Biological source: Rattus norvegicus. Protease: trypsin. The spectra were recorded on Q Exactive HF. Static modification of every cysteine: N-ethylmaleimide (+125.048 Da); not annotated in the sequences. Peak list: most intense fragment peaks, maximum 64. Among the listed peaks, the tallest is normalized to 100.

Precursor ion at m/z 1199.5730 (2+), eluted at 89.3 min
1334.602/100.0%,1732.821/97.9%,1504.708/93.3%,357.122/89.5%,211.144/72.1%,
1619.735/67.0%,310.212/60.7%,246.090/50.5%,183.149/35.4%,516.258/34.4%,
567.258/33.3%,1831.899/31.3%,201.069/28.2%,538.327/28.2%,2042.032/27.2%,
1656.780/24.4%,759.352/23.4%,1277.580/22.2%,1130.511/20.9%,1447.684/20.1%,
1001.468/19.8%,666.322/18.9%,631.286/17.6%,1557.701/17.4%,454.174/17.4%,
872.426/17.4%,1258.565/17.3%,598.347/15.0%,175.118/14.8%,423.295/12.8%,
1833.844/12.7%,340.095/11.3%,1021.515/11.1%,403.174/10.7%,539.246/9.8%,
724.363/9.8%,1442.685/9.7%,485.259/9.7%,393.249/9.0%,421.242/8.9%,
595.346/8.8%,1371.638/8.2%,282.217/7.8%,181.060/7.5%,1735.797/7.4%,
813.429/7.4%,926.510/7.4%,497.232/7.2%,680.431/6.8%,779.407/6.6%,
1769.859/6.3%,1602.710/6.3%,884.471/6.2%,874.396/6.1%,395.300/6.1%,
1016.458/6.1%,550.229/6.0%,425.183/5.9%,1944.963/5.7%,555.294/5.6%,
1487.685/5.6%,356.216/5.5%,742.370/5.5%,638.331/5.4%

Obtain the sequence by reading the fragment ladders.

The 2+ precursor at m/z 1199.5730 corresponds to a neutral mass of 2397.131 Da.

y series, read from the C-terminus, starting from water plus a proton (19.018):
y1 175.118: +156.100 = R
y2 403.174: +228.056 = C(+125.05)
y3 516.258: +113.084 = L/I
y4 631.286: +115.028 = D
y6 872.426: +241.140 = a gap that may be L/I + Q (this step gives no order)
y7 1001.468: +129.042 = E
y8 1130.511: +129.043 = E
y9 1277.580: +147.069 = F
y10 1334.602: +57.022 = G
y11 1447.684: +113.082 = L/I
y12 1504.708: +57.024 = G
y13 1619.735: +115.027 = D
y14 1732.821: +113.086 = L/I
y15 1831.899: +99.078 = V
y16 1944.963: +113.064 = L/I
y17 2042.032: +97.069 = P
Subtracting the last y ion from MH+: 356.11 = a gap that may be C(+125.05) + Q (this step gives no order)

b ions read from the N-terminal end; the starting point is a proton (1.007):
b2 357.122: +356.115 = a gap that may be C(+125.05) + Q (this step gives no order)
b3 454.174: +97.052 = P
b4 567.258: +113.084 = L/I
b5 666.322: +99.064 = V
b6 779.407: +113.085 = L/I

What the steps support is [356.115 Da]PLVLDGLGFEE[241.140 Da]DLCR; they leave the rest open. Each L may be isoleucine.

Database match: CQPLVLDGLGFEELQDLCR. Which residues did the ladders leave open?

356.115 Da is C[+125.0477]Q, whose residues add up to 356.115.
241.140 Da is LQ, whose residues add up to 241.143.
The whole peptide comes to 2397.134 Da, against 2397.131 measured.

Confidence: very high, 99%
Annotated peaks: 1334.602 y10; 1732.821 y14; 1504.708 y12; 357.122 b2; 211.144 internal PL; 1619.735 y13; 310.212 internal PLV; 183.149 internal PL-CO; 516.258 y3; 567.258 b4; 1831.899 y15; 201.069 a1; 2042.032 y17; 1277.580 y9; 1130.511 y8; 1447.684 y11; 1001.468 y7; 666.322 b5; 631.286 y4; 454.174 b3; 872.426 y6; 175.118 y1; 423.295 internal PLVL; 340.095 b2-NH3; 1021.515 y17^2+; 403.174 y2; 595.346 internal PLVLDG; 779.407 b6; 1602.710 y13-NH3; 550.229 b4-NH3; 1944.963 y16; 1487.685 y12-NH3; 638.331 a5